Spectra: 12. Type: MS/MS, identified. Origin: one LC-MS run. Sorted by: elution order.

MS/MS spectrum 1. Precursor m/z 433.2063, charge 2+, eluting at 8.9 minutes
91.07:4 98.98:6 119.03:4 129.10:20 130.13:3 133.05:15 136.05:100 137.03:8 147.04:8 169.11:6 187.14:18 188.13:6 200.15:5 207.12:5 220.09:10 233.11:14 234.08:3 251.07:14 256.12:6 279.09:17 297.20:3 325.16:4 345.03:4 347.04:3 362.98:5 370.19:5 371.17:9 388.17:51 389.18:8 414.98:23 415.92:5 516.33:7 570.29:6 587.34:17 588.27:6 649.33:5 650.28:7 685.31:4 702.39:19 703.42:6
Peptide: YDAKPASN
Confidence: 99%
Chemical formula: C37H56N10O14; Monoisotopic mass: 864.3977 Da; Matched intensity: 42%; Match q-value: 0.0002; Order taken from the database: P5-A6
Peak annotations:
91.07 4 unassigned
98.98 6 unassigned
119.03 4 unassigned
129.10 20 unassigned
130.13 3 unassigned
133.05 15 y1
136.05 100 unassigned
137.03 8 unassigned
147.04 8 unassigned
169.11 6 unassigned
187.14 18 unassigned
188.13 6 unassigned
200.15 5 unassigned
207.12 5 unassigned
220.09 10 y2
233.11 14 unassigned
234.08 3 unassigned
251.07 14 a2
256.12 6 unassigned
279.09 17 b2
297.20 3 unassigned
325.16 4 unassigned
345.03 4 unassigned
347.04 3 unassigned
362.98 5 unassigned
370.19 5 y4-H2O
371.17 9 y4-NH3
388.17 51 y4
389.18 8 y4 isotope
414.98 23 unassigned
415.92 5 unassigned
516.33 7 y5
570.29 6 y6-NH3
587.34 17 y6
588.27 6 y6 isotope
649.33 5 unassigned
650.28 7 unassigned
685.31 4 y7-NH3
702.39 19 y7
703.42 6 y7 isotope

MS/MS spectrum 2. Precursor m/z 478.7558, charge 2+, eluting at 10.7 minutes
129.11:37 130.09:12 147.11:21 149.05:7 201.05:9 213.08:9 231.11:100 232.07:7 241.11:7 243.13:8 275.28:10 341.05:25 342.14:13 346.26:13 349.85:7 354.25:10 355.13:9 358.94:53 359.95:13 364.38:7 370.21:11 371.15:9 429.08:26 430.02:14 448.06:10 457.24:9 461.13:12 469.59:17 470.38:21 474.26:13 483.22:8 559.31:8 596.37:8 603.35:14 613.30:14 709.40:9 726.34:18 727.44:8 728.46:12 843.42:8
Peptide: (-17.03)-QELEQAKK
Confidence: 99%
Chemical formula: C41H69N11O15; Monoisotopic mass: 955.4975 Da; Matched intensity: 34%; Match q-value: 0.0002; Order taken from the database: Q1-E2
Peak annotations:
129.11 37 y1-H2O
130.09 12 unassigned
147.11 21 y1
149.05 7 unassigned
201.05 9 unassigned
213.08 9 a2
231.11 100 unassigned
232.07 7 unassigned
241.11 7 b2
243.13 8 unassigned
275.28 10 y2
341.05 25 unassigned
342.14 13 unassigned
346.26 13 y3
349.85 7 y6-H2O++
354.25 10 b3
355.13 9 unassigned
358.94 53 y6++
359.95 13 unassigned
364.38 7 unassigned
370.21 11 unassigned
371.15 9 unassigned
429.08 26 unassigned
430.02 14 unassigned
448.06 10 unassigned
457.24 9 y4-NH3
461.13 12 unassigned
469.59 17 unassigned
470.38 21 unassigned
474.26 13 y4
483.22 8 b4
559.31 8 unassigned
596.37 8 unassigned
603.35 14 y5
613.30 14 unassigned
709.40 9 unassigned
726.34 18 unassigned
727.44 8 unassigned
728.46 12 unassigned
843.42 8 unassigned

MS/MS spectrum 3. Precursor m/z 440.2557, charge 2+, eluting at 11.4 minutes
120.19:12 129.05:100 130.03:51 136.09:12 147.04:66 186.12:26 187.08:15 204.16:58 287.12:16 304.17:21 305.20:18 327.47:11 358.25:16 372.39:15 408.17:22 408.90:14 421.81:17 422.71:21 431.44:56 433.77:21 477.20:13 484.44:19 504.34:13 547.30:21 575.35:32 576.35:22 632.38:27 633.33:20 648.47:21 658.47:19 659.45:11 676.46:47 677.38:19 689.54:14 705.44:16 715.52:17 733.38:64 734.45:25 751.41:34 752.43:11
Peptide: FRVTATGK
Confidence: 99%
Chemical formula: C39H66N12O11; Monoisotopic mass: 878.4974 Da; Matched intensity: 63%; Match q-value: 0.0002; Order taken from the database: F1-R2
Peak annotations:
120.19 12 unassigned
129.05 100 y1-H2O
130.03 51 unassigned
136.09 12 unassigned
147.04 66 y1
186.12 26 y2-H2O
187.08 15 unassigned
204.16 58 y2
287.12 16 b2-NH3
304.17 21 b2
305.20 18 y3
327.47 11 unassigned
358.25 16 unassigned
372.39 15 unassigned
408.17 22 unassigned
408.90 14 unassigned
421.81 17 unassigned
422.71 21 unassigned
431.44 56 parent-H2O++
433.77 21 unassigned
477.20 13 y5
484.44 19 unassigned
504.34 13 b4
547.30 21 a5
575.35 32 b5
576.35 22 y6
632.38 27 unassigned
633.33 20 unassigned
648.47 21 unassigned
658.47 19 b6-H2O
659.45 11 b6-H2O isotope
676.46 47 b6
677.38 19 b6 isotope
689.54 14 unassigned
705.44 16 a7
715.52 17 unassigned
733.38 64 b7
734.45 25 b7 isotope
751.41 34 unassigned
752.43 11 unassigned

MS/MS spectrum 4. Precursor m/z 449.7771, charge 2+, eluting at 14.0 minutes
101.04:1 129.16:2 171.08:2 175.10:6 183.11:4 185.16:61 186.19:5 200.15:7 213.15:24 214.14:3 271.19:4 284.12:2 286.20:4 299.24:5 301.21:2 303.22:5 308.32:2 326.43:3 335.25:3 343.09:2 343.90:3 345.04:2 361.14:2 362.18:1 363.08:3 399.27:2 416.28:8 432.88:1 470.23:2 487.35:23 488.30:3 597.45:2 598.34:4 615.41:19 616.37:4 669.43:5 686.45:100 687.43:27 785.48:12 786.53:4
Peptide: LVAQAIQR
Confidence: 99%
Chemical formula: C39H71N13O11; Monoisotopic mass: 897.5396 Da; Matched intensity: 85%; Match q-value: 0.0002; Order taken from the database: none
Peak annotations:
101.04 1 unassigned
129.16 2 unassigned
171.08 2 unassigned
175.10 6 y1
183.11 4 unassigned
185.16 61 a2
186.19 5 unassigned
200.15 7 unassigned
213.15 24 b2
214.14 3 unassigned
271.19 4 unassigned
284.12 2 b3
286.20 4 y2-NH3
299.24 5 unassigned
301.21 2 unassigned
303.22 5 y2
308.32 2 y5++
326.43 3 unassigned
335.25 3 unassigned
343.09 2 unassigned
343.90 3 y6++
345.04 2 unassigned
361.14 2 unassigned
362.18 1 unassigned
363.08 3 unassigned
399.27 2 unassigned
416.28 8 y3
432.88 1 unassigned
470.23 2 y4-NH3
487.35 23 y4
488.30 3 y4 isotope
597.45 2 unassigned
598.34 4 y5-NH3
615.41 19 y5
616.37 4 y5 isotope
669.43 5 y6-NH3
686.45 100 y6
687.43 27 y6 isotope
785.48 12 y7
786.53 4 y7 isotope

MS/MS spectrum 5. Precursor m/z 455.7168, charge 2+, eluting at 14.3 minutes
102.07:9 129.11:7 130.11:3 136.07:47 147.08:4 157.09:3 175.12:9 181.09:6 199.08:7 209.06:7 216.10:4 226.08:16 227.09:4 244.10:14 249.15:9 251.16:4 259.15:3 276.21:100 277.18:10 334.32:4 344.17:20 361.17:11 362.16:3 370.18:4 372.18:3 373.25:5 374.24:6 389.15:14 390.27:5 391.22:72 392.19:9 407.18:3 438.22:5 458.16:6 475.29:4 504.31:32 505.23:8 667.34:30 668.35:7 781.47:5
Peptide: ENYIDTR
Confidence: 99%
Chemical formula: C38H59N11O15; Monoisotopic mass: 909.4192 Da; Matched intensity: 77%; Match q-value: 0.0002; Order taken from the database: none
Peak annotations:
102.07 9 a1
129.11 7 unassigned
130.11 3 unassigned
136.07 47 immonium Y
147.08 4 unassigned
157.09 3 y1-H2O
175.12 9 y1
181.09 6 unassigned
199.08 7 unassigned
209.06 7 unassigned
216.10 4 a2
226.08 16 b2-H2O
227.09 4 unassigned
244.10 14 b2
249.15 9 unassigned
251.16 4 unassigned
259.15 3 y2-NH3
276.21 100 y2
277.18 10 unassigned
334.32 4 y5++
344.17 20 unassigned
361.17 11 unassigned
362.16 3 unassigned
370.18 4 unassigned
372.18 3 unassigned
373.25 5 y3-H2O
374.24 6 y3-NH3
389.15 14 b3-H2O
390.27 5 unassigned
391.22 72 y3
392.19 9 y3 isotope
407.18 3 b3
438.22 5 unassigned
458.16 6 unassigned
475.29 4 unassigned
504.31 32 y4
505.23 8 y4 isotope
667.34 30 y5
668.35 7 y5 isotope
781.47 5 y6

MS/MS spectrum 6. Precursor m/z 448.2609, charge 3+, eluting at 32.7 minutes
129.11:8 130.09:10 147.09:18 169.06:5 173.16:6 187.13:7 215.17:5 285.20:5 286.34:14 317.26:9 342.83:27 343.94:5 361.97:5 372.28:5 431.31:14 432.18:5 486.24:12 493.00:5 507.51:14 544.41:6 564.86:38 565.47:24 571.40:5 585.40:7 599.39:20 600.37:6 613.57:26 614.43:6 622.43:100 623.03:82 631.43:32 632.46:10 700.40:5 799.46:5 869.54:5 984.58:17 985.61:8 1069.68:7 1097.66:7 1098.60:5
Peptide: VDDRLISINGIK
Confidence: 99%
Chemical formula: C58H103N17O19; Monoisotopic mass: 1341.7616 Da; Matched intensity: 58%; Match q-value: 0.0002; Order taken from the database: G10-I11
Peak annotations:
129.11 8 y1-H2O
130.09 10 y1-NH3
147.09 18 y1
169.06 5 unassigned
173.16 6 unassigned
187.13 7 a2
215.17 5 b2
285.20 5 unassigned
286.34 14 unassigned
317.26 9 y3
342.83 27 unassigned
343.94 5 unassigned
361.97 5 unassigned
372.28 5 unassigned
431.31 14 y4
432.18 5 y4 isotope
486.24 12 b4
493.00 5 unassigned
507.51 14 y9++
544.41 6 y5
564.86 38 y10++
565.47 24 unassigned
571.40 5 a5
585.40 7 unassigned
599.39 20 b5
600.37 6 b5 isotope
613.57 26 y11-H2O++
614.43 6 unassigned
622.43 100 y11++
623.03 82 unassigned
631.43 32 y6
632.46 10 y6 isotope
700.40 5 unassigned
799.46 5 b7
869.54 5 unassigned
984.58 17 unassigned
985.61 8 unassigned
1069.68 7 unassigned
1097.66 7 unassigned
1098.60 5 unassigned

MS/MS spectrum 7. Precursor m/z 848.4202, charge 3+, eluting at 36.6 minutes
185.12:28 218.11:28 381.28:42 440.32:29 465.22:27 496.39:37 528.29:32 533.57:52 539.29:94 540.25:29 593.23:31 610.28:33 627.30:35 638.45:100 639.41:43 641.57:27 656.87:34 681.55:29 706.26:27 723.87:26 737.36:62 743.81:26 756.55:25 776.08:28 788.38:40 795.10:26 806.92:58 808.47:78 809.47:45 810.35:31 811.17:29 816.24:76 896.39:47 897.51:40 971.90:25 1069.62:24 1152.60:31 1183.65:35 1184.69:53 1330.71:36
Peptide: ISVGGNVEASPSVYNNM(+15.99)AVVGTYAK
Confidence: 90%
Chemical formula: C110H175N29O38S; Monoisotopic mass: 2542.2374 Da; Matched intensity: 48%; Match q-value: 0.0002; Order taken from the database: I1-N6, A9-Y14, G21-T22, A24-K25
Peak annotations:
185.12 28 unassigned
218.11 28 y2
381.28 42 y3
440.32 29 unassigned
465.22 27 y4-NH3
496.39 37 unassigned
528.29 32 b6
533.57 52 unassigned
539.29 94 y5
540.25 29 y5 isotope
593.23 31 unassigned
610.28 33 unassigned
627.30 35 b7
638.45 100 y6
639.41 43 y6 isotope
641.57 27 unassigned
656.87 34 unassigned
681.55 29 unassigned
706.26 27 unassigned
723.87 26 unassigned
737.36 62 y7
743.81 26 unassigned
756.55 25 b8
776.08 28 unassigned
788.38 40 unassigned
795.10 26 b16++
806.92 58 unassigned
808.47 78 y8
809.47 45 y8 isotope
810.35 31 unassigned
811.17 29 unassigned
816.24 76 unassigned
896.39 47 b10-H2O
897.51 40 unassigned
971.90 25 unassigned
1069.62 24 y10
1152.60 31 unassigned
1183.65 35 y11
1184.69 53 unassigned
1330.71 36 unassigned

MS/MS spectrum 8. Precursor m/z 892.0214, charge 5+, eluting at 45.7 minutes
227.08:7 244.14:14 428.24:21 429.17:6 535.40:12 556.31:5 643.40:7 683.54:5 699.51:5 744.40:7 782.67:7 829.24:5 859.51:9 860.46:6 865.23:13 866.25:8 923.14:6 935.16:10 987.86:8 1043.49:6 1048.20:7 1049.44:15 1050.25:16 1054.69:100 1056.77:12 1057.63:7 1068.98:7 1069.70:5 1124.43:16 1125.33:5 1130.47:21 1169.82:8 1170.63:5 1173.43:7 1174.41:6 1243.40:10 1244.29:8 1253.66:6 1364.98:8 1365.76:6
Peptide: DQPNTSMSRYDANKPATYAPEFQDPSKYPSPLDTSQPVGR
Confidence: 90%
Chemical formula: C193H291N53O67S; Monoisotopic mass: 4455.0714 Da; Matched intensity: 62%; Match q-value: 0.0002; Order taken from the database: D1-Q2, P3-D11, A12-A19, P20-E21, Q23-D24, P25-Y28, P29-S30, P31-L32, T34-Q36, P37-R40
Peak annotations:
227.08 7 b2-NH3
244.14 14 b2
428.24 21 y4
429.17 6 y4 isotope
535.40 12 y10++
556.31 5 unassigned
643.40 7 unassigned
683.54 5 unassigned
699.51 5 unassigned
744.40 7 y7
782.67 7 y21+++
829.24 5 unassigned
859.51 9 y8
860.46 6 y8 isotope
865.23 13 y16++
866.25 8 unassigned
923.14 6 unassigned
935.16 10 unassigned
987.86 8 unassigned
1043.49 6 unassigned
1048.20 7 unassigned
1049.44 15 unassigned
1050.25 16 unassigned
1054.69 100 y29+++
1056.77 12 b19++
1057.63 7 unassigned
1068.98 7 unassigned
1069.70 5 y10
1124.43 16 y20++ or b30-NH3+++
1125.33 5 unassigned
1130.47 21 unassigned
1169.82 8 b21++
1170.63 5 unassigned
1173.43 7 y21++
1174.41 6 unassigned
1243.40 10 b22++
1244.29 8 unassigned
1253.66 6 y12
1364.98 8 b24++
1365.76 6 unassigned

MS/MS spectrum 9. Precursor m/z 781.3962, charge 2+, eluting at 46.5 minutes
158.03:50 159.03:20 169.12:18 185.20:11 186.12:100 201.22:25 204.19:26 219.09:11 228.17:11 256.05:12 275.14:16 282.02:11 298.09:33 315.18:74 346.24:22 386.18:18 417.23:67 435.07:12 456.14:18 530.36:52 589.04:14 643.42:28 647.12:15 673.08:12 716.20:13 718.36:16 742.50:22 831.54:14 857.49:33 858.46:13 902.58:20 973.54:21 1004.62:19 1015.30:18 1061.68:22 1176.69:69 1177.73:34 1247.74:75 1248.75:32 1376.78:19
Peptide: NAEADGFDVIIAAAGK
Confidence: 99%
Chemical formula: C68H108N18O24; Monoisotopic mass: 1560.7784 Da; Matched intensity: 77%; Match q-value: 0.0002; Order taken from the database: N1-A2, G15-K16
Peak annotations:
158.03 50 a2
159.03 20 unassigned
169.12 18 b2-NH3
185.20 11 unassigned
186.12 100 b2
201.22 25 unassigned
204.19 26 y2
219.09 11 unassigned
228.17 11 unassigned
256.05 12 unassigned
275.14 16 y3
282.02 11 unassigned
298.09 33 b3-NH3
315.18 74 b3
346.24 22 y4
386.18 18 b4
417.23 67 y5
435.07 12 unassigned
456.14 18 unassigned
530.36 52 y6
589.04 14 y12++
643.42 28 y7
647.12 15 unassigned
673.08 12 unassigned
716.20 13 unassigned
718.36 16 unassigned
742.50 22 y8
831.54 14 unassigned
857.49 33 y9
858.46 13 y9 isotope
902.58 20 unassigned
973.54 21 unassigned
1004.62 19 y10
1015.30 18 unassigned
1061.68 22 y11
1176.69 69 y12
1177.73 34 y12 isotope
1247.74 75 y13
1248.75 32 y13 isotope
1376.78 19 y14

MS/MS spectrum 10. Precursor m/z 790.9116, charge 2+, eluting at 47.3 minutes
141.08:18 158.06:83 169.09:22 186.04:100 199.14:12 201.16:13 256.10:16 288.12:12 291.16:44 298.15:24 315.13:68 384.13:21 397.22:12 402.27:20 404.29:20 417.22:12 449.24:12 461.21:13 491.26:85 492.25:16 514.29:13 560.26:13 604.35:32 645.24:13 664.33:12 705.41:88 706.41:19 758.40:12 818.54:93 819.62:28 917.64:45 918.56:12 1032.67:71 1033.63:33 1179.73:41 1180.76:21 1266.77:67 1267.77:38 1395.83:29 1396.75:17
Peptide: NAESFDVITISIGSK
Confidence: 99%
Chemical formula: C69H113N17O25; Monoisotopic mass: 1579.8094 Da; Matched intensity: 87%; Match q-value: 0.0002; Order taken from the database: N1-A2, G13-K15
Peak annotations:
141.08 18 unassigned
158.06 83 a2
169.09 22 b2-NH3
186.04 100 b2
199.14 12 unassigned
201.16 13 unassigned
256.10 16 unassigned
288.12 12 unassigned
291.16 44 y3
298.15 24 b3-NH3
315.13 68 b3
384.13 21 b4-H2O
397.22 12 unassigned
402.27 20 b4
404.29 20 y4
417.22 12 unassigned
449.24 12 unassigned
461.21 13 unassigned
491.26 85 y5
492.25 16 y5 isotope
514.29 13 unassigned
560.26 13 unassigned
604.35 32 y6
645.24 13 unassigned
664.33 12 b6
705.41 88 y7
706.41 19 y7 isotope
758.40 12 unassigned
818.54 93 y8
819.62 28 y8 isotope
917.64 45 y9
918.56 12 y9 isotope
1032.67 71 y10
1033.63 33 y10 isotope
1179.73 41 y11
1180.76 21 y11 isotope
1266.77 67 y12
1267.77 38 y12 isotope
1395.83 29 y13
1396.75 17 y13 isotope

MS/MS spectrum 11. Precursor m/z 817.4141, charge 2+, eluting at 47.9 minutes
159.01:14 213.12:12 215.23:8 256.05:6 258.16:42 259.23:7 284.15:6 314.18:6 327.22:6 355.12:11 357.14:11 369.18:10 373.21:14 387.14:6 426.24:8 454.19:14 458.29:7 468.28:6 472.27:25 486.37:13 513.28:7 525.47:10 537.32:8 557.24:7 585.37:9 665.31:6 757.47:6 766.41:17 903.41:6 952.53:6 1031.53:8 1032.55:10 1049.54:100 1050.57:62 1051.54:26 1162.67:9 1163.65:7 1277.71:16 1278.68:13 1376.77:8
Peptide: TGVVDIPWTQNFEK
Confidence: 99%
Chemical formula: C75H112N18O23; Monoisotopic mass: 1632.8148 Da; Matched intensity: 68%; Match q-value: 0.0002; Order taken from the database: T1-V3, N11-K14
Peak annotations:
159.01 14 unassigned
213.12 12 unassigned
215.23 8 unassigned
256.05 6 unassigned
258.16 42 b3
259.23 7 unassigned
284.15 6 unassigned
314.18 6 unassigned
327.22 6 unassigned
355.12 11 unassigned
357.14 11 b4
369.18 10 unassigned
373.21 14 unassigned
387.14 6 unassigned
426.24 8 unassigned
454.19 14 b5-H2O
458.29 7 unassigned
468.28 6 unassigned
472.27 25 b5
486.37 13 unassigned
513.28 7 unassigned
525.47 10 y8++
537.32 8 y4
557.24 7 a6
585.37 9 b6
665.31 6 y5
757.47 6 unassigned
766.41 17 y6
903.41 6 unassigned
952.53 6 y7
1031.53 8 y8-H2O
1032.55 10 y8-NH3
1049.54 100 y8
1050.57 62 y8 isotope
1051.54 26 unassigned
1162.67 9 y9
1163.65 7 y9 isotope
1277.71 16 y10
1278.68 13 y10 isotope
1376.77 8 y11

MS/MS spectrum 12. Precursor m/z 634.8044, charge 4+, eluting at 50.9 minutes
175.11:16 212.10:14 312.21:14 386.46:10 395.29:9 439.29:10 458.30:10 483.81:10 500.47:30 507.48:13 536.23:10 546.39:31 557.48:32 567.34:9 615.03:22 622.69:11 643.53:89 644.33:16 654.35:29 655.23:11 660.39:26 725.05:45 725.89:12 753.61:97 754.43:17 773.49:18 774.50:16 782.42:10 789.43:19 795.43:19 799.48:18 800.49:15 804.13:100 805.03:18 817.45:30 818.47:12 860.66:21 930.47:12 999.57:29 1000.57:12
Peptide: NPNIQSYITGYGDNPLENPHHR
Confidence: 99%
Chemical formula: C110H162N34O36; Monoisotopic mass: 2535.1891 Da; Matched intensity: 79%; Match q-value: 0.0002; Order taken from the database: N1-P2, N3-I4, P15-L16, P19-H20
Peak annotations:
175.11 16 y1
212.10 14 b2
312.21 14 y2
386.46 10 unassigned
395.29 9 y6++
439.29 10 b4
458.30 10 unassigned
483.81 10 y12+++
500.47 30 y8++
507.48 13 unassigned
536.23 10 unassigned
546.39 31 y4
557.48 32 y9++
567.34 9 b5
615.03 22 y10++
622.69 11 unassigned
643.53 89 y11++
644.33 16 unassigned
654.35 29 b6
655.23 11 b6 isotope
660.39 26 y5
725.05 45 y12++
725.89 12 unassigned
753.61 97 y13++
754.43 17 unassigned
773.49 18 unassigned
774.50 16 unassigned
782.42 10 unassigned
789.43 19 y6
795.43 19 unassigned
799.48 18 b7-H2O
800.49 15 unassigned
804.13 100 y14++
805.03 18 unassigned
817.45 30 b7
818.47 12 b7 isotope
860.66 21 y15++
930.47 12 b8
999.57 29 y8
1000.57 12 y8 isotope

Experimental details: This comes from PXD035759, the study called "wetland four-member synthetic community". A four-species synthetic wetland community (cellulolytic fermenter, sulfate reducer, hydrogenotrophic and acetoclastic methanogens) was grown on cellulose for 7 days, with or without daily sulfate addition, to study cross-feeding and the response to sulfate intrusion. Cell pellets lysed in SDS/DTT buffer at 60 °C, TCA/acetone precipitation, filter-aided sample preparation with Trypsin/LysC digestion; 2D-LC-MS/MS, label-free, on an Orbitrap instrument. Experimental condition: organism: Ruminiclostridium cellulolyticum + Desulfovibrio vulgaris + Methanospirillum hungatei + Methanosaeta concilii; strain: H10 + Hildenborough + JF-1 + GP6; material: cells (quad-culture cell pellet); medium: modified VM medium with 10 g/L cellulose. Proteolysis: trypsin. Peptides were fragmented with HCD and the spectra were recorded on LTQ Orbitrap Elite. Fragments were measured at unit resolution, so match them within 0.5 m/z.